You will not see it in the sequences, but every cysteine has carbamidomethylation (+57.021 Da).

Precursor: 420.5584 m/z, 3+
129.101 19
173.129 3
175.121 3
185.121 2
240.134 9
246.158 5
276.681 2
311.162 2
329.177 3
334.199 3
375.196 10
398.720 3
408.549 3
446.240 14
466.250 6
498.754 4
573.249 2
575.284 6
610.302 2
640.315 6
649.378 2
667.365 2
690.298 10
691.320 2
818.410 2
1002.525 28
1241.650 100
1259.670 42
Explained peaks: 175.12 [y1 +R] | 246.16 [y2 +A] | 375.20 [y3 +E] | 446.24 [y4 +A] | 575.28 [y5 +E] | 690.30 [y6 +D] | 818.41 [y7 +K] | 466.25 [y8(2+) +L] | 1002.53 [y9 +A] | 240.13 [b2-H2O] | 276.68 [b5-H2O(2+)] | 334.20 [b6-H2O(2+)] | 398.72 [b7-H2O(2+)] | 498.75 [b9-H2O(2+)] | 1259.67 [precursor]
Proposed peptides:
1. EKALKDEAEAR	0.99
Molecular formula: C52H90N16O20; Calculated mass: 1258.6517 Da; Explained intensity: 50%; Backbone bonds with an ion: 9 of 10; Measured neutral mass: 1258.653 Da; Order not fixed by the main ion series: E1-K2

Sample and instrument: Schwanniomyces etchellsii was grown in freshwater-based (YPD) or seawater-based (SW-YPD) medium and sampled at different growth stages. Proteomes were compared to find molecular features behind its halotolerance. Sample conditions: organism: Schwanniomyces etchellsii; strain: CECT 11406; material: yeast cells. The protein sample was treated with trypsin for digestion. Analysis was carried out on TripleTOF 6600+.